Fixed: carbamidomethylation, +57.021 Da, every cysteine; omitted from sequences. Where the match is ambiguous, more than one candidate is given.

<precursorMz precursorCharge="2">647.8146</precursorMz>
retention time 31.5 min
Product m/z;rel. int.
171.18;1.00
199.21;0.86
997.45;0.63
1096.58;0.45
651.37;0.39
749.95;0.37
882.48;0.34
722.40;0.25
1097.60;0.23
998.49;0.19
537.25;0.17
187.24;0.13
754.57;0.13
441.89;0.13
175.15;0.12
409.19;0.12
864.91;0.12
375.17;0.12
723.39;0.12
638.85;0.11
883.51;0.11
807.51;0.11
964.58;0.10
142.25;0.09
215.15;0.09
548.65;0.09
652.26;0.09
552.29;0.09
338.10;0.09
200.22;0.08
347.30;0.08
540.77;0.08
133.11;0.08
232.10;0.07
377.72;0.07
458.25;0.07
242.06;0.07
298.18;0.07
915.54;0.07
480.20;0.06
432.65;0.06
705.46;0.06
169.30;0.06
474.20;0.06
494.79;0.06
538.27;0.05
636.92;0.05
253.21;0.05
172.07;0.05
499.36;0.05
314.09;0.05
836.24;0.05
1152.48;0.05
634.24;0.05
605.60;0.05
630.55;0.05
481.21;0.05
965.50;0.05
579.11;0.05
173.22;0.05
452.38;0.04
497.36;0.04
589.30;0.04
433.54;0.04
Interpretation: VVVDCANGAAYR
Chance of being right: 99%
Alternative assignments: none found
PTMs: only the fixed ones
Molecular formula: C54H87N17O18S
Calculated mass: 1293.6136 Da
Error: +0.8 ppm
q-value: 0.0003
Protein: Phosphoglucosamine mutase (glmM, A9W9G7)
Location: 177-188
Precursor neutral mass: 1293.615 Da
Order not fixed by the main ion series: none
Fragment annotation: a2+ 171.18 | y1+ 175.15 | b2+ 199.21 | b3+ 298.18 | y2+ 338.10 | y3+ 409.19 | y8++ 441.89 | y4+ 480.20 | y9++ 499.36 | y5+ 537.25 | y5+ isotope 538.27 | y10++ 548.65 | y6-NH3+ 634.24 | precursor-H2O++ 638.85 | y6+ 651.37 | y6+ isotope 652.26 | y7-NH3+ 705.46 | y7+ 722.40 | y7+ isotope 723.39 | y8+ 882.48 | y8+ isotope 883.51 | y9+ 997.45 | y9+ isotope 998.49 | y10+ 1096.58 | y10+ isotope 1097.60

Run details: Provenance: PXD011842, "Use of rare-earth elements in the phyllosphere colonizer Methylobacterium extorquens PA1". Sample organism: Methylorubrum extorquens PA1. Sample details: strain: PA1; material: bacterial cells. The protease used was trypsin. The peptide ions were fragmented by HCD; the mass spectrometer was Orbitrap Fusion. Fragments were measured at unit resolution, so match them within 0.5 m/z.